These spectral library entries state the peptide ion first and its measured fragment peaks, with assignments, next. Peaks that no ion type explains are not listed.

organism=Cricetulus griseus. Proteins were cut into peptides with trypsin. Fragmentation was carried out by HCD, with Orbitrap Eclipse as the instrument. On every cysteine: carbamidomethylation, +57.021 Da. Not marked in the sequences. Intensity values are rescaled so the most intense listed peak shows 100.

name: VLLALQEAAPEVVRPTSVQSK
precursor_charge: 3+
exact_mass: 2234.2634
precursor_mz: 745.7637
m_z: [185.129, 185.165, 213.160, 234.145, 242.150, 258.109, 298.213, 326.245, 369.287, 397.282, 510.367, 663.874, 699.392, 734.911, 790.427, 799.432, 854.456, 854.951, 863.461, 920.003, 955.522, 1012.064, 1326.739]
RelativeIntensity: [14, 47, 79, 13, 16, 12, 23, 51, 13, 48, 11, 76, 48, 77, 13, 100, 19, 70, 93, 70, 56, 32, 64]
ann: ["LA internal", "a2", "b2", "y2", "LQ internal", "QE internal", "LLA internal", "b3", "a4", "b4", "b5", "y12++", "y13++", "y14++", "y15-H2O++", "y15++", "y16-H2O++", "y16-NH3++", "y16++", "y17++", "y18++", "y19++", "y12"]
Probability correct: 99%